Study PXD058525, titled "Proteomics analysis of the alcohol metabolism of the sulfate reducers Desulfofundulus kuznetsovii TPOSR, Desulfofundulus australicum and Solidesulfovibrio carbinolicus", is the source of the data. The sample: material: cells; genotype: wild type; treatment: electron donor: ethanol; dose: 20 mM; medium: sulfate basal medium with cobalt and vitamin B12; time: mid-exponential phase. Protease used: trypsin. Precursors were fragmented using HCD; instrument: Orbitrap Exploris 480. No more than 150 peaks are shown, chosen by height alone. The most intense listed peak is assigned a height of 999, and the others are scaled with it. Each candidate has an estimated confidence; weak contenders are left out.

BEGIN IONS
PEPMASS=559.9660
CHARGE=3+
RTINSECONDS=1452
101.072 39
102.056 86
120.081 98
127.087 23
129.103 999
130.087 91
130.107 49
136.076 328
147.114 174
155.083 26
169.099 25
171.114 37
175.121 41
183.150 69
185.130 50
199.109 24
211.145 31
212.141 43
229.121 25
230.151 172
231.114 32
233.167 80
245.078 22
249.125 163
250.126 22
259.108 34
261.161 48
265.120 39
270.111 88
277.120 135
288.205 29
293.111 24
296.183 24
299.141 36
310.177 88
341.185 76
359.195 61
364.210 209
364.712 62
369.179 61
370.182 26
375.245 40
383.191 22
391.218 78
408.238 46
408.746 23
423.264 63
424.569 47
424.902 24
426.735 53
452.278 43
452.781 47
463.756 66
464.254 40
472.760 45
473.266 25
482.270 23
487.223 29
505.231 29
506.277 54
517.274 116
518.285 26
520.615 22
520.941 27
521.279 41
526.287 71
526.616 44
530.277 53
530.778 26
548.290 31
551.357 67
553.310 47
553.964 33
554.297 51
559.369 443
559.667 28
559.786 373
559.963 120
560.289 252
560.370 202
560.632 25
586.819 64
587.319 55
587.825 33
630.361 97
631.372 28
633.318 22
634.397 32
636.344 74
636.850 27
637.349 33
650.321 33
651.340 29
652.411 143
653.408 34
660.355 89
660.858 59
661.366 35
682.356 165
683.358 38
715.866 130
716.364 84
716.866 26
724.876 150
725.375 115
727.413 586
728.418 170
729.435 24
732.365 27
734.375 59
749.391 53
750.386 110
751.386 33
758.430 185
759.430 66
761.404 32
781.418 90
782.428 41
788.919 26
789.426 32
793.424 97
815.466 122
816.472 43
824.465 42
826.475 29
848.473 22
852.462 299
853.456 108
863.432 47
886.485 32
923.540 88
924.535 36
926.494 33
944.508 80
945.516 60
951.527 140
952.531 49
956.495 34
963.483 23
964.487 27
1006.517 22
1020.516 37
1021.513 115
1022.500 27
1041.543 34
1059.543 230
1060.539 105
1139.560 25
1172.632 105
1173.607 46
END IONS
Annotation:
y1 +K: 147.11
y2 +Y: 310.18
y3 +L: 423.26
y4 +K: 551.36
y5 +T: 652.41
y6 +Y: 815.47
y6^2: 408.24
y7 +E: 944.51
y7^2: 472.76
y8 +D: 1059.54
y8^2: 530.28
y9 +I: 1172.63
y9^2: 586.82
y10^2 +F: 660.36
y11^2 +E: 724.88
y12^2 +K: 788.92
y12^3: 526.29
b2 +TK: 230.15
b3 +E: 359.20
b6 +FID: 734.38
b7 +E: 863.43
y1-H2O: 129.10
y1-NH3: 130.09
y5-H2O: 634.40
y7-H2O: 926.49
y7-H2O^2: 463.76
y8-H2O: 1041.54
y8-H2O^2: 521.28
y10-H2O^2: 651.34
y11-H2O^2: 715.87
b2-H2O: 212.14
b3-H2O: 341.19
b8-NH3^2: 505.23
prec-H2O^3: 553.96
prec-NH3^3: 554.30
prec^3: 559.96
immonium E: 102.06
immonium F: 120.08
immonium Y: 136.08
y1-H2O iso1: 130.11
y7-H2O^2 iso1: 464.25
y7^2 iso1: 473.27
y8^2 iso1: 530.78
y9^2 iso1: 587.32
y9^2 iso2: 587.83
y5 iso1: 653.41
y10^2 iso1: 660.86
y11-H2O^2 iso1: 716.36
y11-H2O^2 iso2: 716.87
y11^2 iso1: 725.38
y12^2 iso1: 789.43
y6 iso1: 816.47
y7 iso1: 945.52
y8 iso1: 1060.54
Peptide candidates:
* TKEFIDEYTKLYK (0.99)
Modified residues: none | Calculated mass: 1676.8661 Da | Share of listed intensity explained: 42% | Backbone bonds with an ion: 12 of 12 | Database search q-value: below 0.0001 | Protein: Branched-chain amino acid ABC transporter substrate-binding protein (C3Y92_15025, A0A4P6HST2) | Position in protein: 288-300
Probably co-isolated: ARVPEEVAVPLAEAAR/3 at m/z 559.99, with y1 175.12, y5 517.27, b5 553.31, y6 630.36, b6 682.36, y7 727.41, b8 852.46, b9 951.53